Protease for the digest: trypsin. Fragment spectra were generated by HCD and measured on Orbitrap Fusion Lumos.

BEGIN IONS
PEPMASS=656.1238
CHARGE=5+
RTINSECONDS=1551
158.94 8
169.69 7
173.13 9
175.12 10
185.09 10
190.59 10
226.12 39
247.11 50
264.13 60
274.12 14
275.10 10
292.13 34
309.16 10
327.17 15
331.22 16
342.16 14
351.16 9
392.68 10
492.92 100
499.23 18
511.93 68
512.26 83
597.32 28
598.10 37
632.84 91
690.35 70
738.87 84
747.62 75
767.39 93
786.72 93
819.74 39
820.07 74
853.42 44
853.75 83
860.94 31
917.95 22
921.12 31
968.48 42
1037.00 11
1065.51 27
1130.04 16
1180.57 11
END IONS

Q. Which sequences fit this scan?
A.
#1 QYPQTTTVVEGHTDSVGPDAYNQKLSERR | 99%

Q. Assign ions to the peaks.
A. y1 at 175.12, int PQ at 226.12, a2 at 264.13, b2-H2O at 274.12, b2-NH3 at 275.10, b2 at 292.13, int PQT-H2O at 309.16, int PQT at 327.17, y2 at 331.22, y12³⁺ at 492.92, b4-H2O at 499.23, y13³⁺ at 511.93, y13³⁺ M+1 at 512.26, y9²⁺ at 597.32, y10²⁺ at 632.84, y11²⁺ at 690.35, y12²⁺ at 738.87, y13²⁺ at 767.39, y21³⁺ at 786.72, y22³⁺ at 819.74, y22³⁺ M+1 at 820.07, y23³⁺ at 853.42, y23³⁺ M+1 at 853.75, y16²⁺ at 917.95, y17²⁺ at 968.48, y18²⁺ at 1037.00, y19²⁺ at 1065.51, y20²⁺ at 1130.04

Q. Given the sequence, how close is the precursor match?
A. Error in ppm: +0.6 (calculated m/z 656.1234).